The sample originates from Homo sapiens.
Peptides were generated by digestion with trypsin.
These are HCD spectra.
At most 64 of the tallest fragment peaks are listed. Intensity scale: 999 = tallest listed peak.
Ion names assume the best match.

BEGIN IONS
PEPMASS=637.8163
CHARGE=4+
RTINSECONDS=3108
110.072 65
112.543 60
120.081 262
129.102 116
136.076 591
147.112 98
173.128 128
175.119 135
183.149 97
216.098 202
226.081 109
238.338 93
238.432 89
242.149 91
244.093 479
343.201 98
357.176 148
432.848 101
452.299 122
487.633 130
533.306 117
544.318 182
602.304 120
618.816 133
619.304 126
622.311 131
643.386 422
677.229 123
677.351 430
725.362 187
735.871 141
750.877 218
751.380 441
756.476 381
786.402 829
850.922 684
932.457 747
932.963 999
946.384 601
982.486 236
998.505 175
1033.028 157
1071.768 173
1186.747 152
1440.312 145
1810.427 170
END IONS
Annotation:
175.119 → y1
533.306 → y4
998.505 → y8
677.351 → y11^2
750.877 → y12^2
786.402 → y13^2
850.922 → y14^2
932.457 → y15^2
244.093 → b2
357.176 → b3
618.816 → y10-18^2
619.304 → y10-17^2
226.081 → b2-18
216.098 → a2
242.149 → internal LQ
343.201 → internal LQT
110.072 → H immonium
120.081 → F immonium
136.076 → Y immonium
932.963 → y15^2 13C
Call: NELQTVYEAFVQQHQAEKTER
Conf.: confident, 99%
PTMs: none
Error: +0.3 ppm
Backbone bonds with an ion: 10 of 20
Protein match: Microtubule-associated tumor suppressor 1 (MTUS1, Q9ULD2)
Measured neutral mass: 2547.236 Da